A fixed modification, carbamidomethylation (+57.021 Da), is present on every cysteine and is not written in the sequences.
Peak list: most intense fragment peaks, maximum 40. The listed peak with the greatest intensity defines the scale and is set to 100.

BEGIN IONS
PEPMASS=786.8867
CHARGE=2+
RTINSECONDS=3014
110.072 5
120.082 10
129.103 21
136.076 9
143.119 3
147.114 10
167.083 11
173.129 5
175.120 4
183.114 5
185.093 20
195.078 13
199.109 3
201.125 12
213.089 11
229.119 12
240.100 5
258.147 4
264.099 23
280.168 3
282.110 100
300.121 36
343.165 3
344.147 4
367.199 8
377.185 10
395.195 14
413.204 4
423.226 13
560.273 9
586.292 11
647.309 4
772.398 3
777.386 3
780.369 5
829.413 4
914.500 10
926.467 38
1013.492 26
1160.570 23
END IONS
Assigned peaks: imm F 120.082, y1-H2O+ 129.103, imm Y 136.076, y1+ 147.114, internal SI-CO 173.129, internal SI-H2O 183.114, a2+ 185.093, b2-H2O+ 195.078, internal SI 201.125, b2+ 213.089, y2-H2O+ 258.147, b3-H2O+ 282.110, b3+ 300.121, b4-H2O+ 395.195, b4+ 413.204, y3+ 423.226, b5+ 560.273, y4+ 586.292, b6+ 647.309, y6+ 772.398, y7+ 829.413, y8+ 926.467, y9+ 1013.492, y10+ 1160.570
Top hit: DPSIFSPGSVYFEK
Posterior probability: 99%
Modifications: none
Monoisotopic mass: 1571.7508 Da
Error: +5.1 ppm
Matched intensity: 78%
Cleavages seen: 10 of 13
Source protein: Amine oxidase [copper-containing] 2 (AOC2, O75106)
Residues: 710-723
Precursor neutral mass: 1571.759 Da
Residues the ladder does not order: D1-P2, S9-V10, F12-E13

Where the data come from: Biological source: Homo sapiens. Peptide fragmentation: HCD.